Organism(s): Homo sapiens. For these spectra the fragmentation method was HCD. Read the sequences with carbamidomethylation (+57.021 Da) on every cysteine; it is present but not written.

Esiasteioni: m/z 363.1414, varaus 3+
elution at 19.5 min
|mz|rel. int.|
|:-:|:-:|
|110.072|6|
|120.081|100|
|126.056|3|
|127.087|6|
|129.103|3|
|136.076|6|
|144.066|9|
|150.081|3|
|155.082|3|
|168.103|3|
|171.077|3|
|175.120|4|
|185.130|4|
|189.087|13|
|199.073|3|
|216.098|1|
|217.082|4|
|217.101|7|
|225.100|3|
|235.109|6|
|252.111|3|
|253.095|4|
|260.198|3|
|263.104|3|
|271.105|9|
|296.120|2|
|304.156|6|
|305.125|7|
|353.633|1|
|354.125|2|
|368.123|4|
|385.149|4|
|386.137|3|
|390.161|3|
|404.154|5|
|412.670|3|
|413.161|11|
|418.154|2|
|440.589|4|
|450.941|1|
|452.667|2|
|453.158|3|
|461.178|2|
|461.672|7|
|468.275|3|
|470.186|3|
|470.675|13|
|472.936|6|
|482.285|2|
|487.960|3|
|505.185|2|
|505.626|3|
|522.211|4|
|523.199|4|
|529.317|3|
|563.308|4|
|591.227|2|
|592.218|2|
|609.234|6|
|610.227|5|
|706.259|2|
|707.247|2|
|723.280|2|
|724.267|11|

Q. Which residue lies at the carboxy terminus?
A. Aspartate, written D.

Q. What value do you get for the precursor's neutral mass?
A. 1086.402 Da; that is (m/z − 1.00728) times 3.

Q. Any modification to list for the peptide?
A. Yes (deamidation on N4).

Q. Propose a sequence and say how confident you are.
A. FDTN[+0.9840]SHNHD, probability 99%

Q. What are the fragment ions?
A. 120.081 [imm. F]; 189.087 [int. DT-28]; 470.675 [y8^2]; 413.161 [y7^2]; 724.267 [y6]; 271.105 [y2]; 461.672 [y8-18^2]; 305.125 [y5^2]; 110.072 [imm. H]; 609.234 [y5]; 235.109 [a2]; 404.154 [y7-18^2]; 522.211 [y4]; 385.149 [y3]; 217.082 [int. DT]; 368.123 [y3-17]; 253.095 [y2-18]; 252.111 [int. HN]; 263.104 [b2]; 225.100 [int. SH]; 199.073 [int. DT-18]; 354.125 [y6-17^2]; 591.227 [y5-18]; 592.218 [y5-17]; 706.259 [y6-18]; 296.120 [y5-18^2]; 707.247 [y6-17]; 505.185 [y4-17]; 353.633 [y6-18^2]

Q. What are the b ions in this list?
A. b2.

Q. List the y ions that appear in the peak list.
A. y2, y3, y4, y5, y6, y7 and y8.

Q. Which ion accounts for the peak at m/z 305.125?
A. For m/z 305.125, the assignment is y5^2: the last 5 residues (SHNHD), charge 2+.